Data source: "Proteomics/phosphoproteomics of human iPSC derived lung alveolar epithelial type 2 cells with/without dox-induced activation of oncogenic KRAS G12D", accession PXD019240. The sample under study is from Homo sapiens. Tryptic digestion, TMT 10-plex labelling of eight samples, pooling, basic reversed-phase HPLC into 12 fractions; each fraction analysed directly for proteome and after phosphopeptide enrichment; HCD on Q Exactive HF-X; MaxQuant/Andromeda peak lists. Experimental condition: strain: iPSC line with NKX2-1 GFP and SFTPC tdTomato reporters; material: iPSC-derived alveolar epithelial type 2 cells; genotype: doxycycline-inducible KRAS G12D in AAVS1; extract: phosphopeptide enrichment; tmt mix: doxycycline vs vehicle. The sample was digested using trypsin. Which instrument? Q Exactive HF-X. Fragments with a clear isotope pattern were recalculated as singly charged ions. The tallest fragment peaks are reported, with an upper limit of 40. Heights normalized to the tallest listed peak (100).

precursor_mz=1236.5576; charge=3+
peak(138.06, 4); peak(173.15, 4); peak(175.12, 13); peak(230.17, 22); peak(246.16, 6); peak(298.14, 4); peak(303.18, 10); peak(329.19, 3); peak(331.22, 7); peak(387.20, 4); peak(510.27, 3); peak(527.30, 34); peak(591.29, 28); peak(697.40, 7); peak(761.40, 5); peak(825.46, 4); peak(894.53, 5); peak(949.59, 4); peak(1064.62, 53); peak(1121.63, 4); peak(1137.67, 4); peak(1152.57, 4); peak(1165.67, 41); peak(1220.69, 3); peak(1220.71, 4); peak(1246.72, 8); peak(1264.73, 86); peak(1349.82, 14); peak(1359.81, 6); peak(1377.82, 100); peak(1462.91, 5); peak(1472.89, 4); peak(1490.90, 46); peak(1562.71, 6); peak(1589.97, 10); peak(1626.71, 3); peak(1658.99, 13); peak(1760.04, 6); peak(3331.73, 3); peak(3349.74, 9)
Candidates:
#1 (+229.16)-TFNK(+229.16)DTVIIVS(+79.97)EPS(+79.97)EDEES(+79.97)QGLPTM(+15.99)AR (confidence 95%)
Monoisotopic mass: 3706.6533 Da
Error: -0.6 ppm
Backbone bonds with an ion: 12 of 26
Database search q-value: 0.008
Neutral mass: 3706.651 Da
Residues the ladder does not order: F2-K4, S11-Q20, G21-L22, P23-M25
Peak labels: {"y1": 175.12, "cleaved tag": 230.17, "y2": 246.16, "y3-CH4SO": 329.19, "b1": 331.22, "y5-CH4SO": 527.30, "y5": 591.29, "y7-CH4SO": 697.40, "y7": 761.40, "y8-CH4SO": 825.46, "b12-H3PO4²⁺": 894.53, "b4": 949.59, "b5": 1064.62, "a6": 1137.67, "b6": 1165.67, "b7-H2O": 1246.72, "b7": 1264.73, "a8": 1349.82, "b8-H2O": 1359.81, "b8": 1377.82, "a9": 1462.91, "b9-H2O": 1472.89, "b9": 1490.90, "b10": 1589.97, "b11-H3PO4": 1658.99}